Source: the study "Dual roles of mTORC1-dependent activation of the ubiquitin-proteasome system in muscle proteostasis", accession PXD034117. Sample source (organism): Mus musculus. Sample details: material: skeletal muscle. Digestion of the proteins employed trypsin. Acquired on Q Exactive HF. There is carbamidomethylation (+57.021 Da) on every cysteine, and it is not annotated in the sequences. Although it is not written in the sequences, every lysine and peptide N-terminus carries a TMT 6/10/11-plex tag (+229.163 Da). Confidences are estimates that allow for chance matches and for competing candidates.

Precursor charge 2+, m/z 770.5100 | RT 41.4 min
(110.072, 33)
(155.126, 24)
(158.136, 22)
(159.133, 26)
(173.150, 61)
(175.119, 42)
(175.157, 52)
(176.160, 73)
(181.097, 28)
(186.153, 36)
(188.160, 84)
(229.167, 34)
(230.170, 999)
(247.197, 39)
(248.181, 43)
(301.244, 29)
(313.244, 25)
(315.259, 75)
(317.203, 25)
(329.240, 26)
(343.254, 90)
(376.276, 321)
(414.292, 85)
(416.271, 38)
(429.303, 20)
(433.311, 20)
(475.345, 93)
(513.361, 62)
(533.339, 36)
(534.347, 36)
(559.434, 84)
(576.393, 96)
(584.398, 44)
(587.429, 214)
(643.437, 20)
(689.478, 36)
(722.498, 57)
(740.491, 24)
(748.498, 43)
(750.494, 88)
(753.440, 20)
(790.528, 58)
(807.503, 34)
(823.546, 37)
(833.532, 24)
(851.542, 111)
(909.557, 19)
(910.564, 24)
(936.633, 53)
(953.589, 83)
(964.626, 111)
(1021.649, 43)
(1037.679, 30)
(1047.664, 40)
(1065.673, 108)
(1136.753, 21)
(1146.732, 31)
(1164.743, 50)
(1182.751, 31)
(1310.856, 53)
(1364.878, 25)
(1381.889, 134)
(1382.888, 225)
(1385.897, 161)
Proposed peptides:
1) KYTLTVK | firm
Modifications: only the fixed ones
Formula: C64[13C]12H129N12[15N]3O17
Precursor error: +3.2 ppm
Intensity explained: 58%
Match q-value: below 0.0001
Measured neutral mass: 1539.005 Da
Identified fragments:
(110.072, 33) [unassigned]
(155.126, 24) [unassigned]
(158.136, 22) [unassigned]
(159.133, 26) [unassigned]
(173.150, 61) [unassigned]
(175.119, 42) [unassigned]
(175.157, 52) [unassigned]
(176.160, 73) [unassigned]
(181.097, 28) [unassigned]
(186.153, 36) [unassigned]
(188.160, 84) [unassigned]
(229.167, 34) [unassigned]
(230.170, 999) [whole tag]
(247.197, 39) [unassigned]
(248.181, 43) [unassigned]
(301.244, 29) [unassigned]
(313.244, 25) [unassigned]
(315.259, 75) [unassigned]
(317.203, 25) [unassigned]
(329.240, 26) [unassigned]
(343.254, 90) [unassigned]
(376.276, 321) [y1]
(414.292, 85) [unassigned]
(416.271, 38) [unassigned]
(429.303, 20) [unassigned]
(433.311, 20) [unassigned]
(475.345, 93) [y2]
(513.361, 62) [unassigned]
(533.339, 36) [b5^2]
(534.347, 36) [unassigned]
(559.434, 84) [a1]
(576.393, 96) [y3]
(584.398, 44) [unassigned]
(587.429, 214) [b1]
(643.437, 20) [unassigned]
(689.478, 36) [y4]
(722.498, 57) [a2]
(740.491, 24) [unassigned]
(748.498, 43) [unassigned]
(750.494, 88) [b2]
(753.440, 20) [unassigned]
(790.528, 58) [y5]
(807.503, 34) [unassigned]
(823.546, 37) [a3]
(833.532, 24) [b3-H2O]
(851.542, 111) [b3]
(909.557, 19) [unassigned]
(910.564, 24) [unassigned]
(936.633, 53) [a4]
(953.589, 83) [y6]
(964.626, 111) [b4]
(1021.649, 43) [unassigned]
(1037.679, 30) [a5]
(1047.664, 40) [b5-H2O]
(1065.673, 108) [b5]
(1136.753, 21) [a6]
(1146.732, 31) [b6-H2O]
(1164.743, 50) [b6]
(1182.751, 31) [unassigned]
(1310.856, 53) [unassigned]
(1364.878, 25) [unassigned]
(1381.889, 134) [unassigned]
(1382.888, 225) [unassigned]
(1385.897, 161) [unassigned]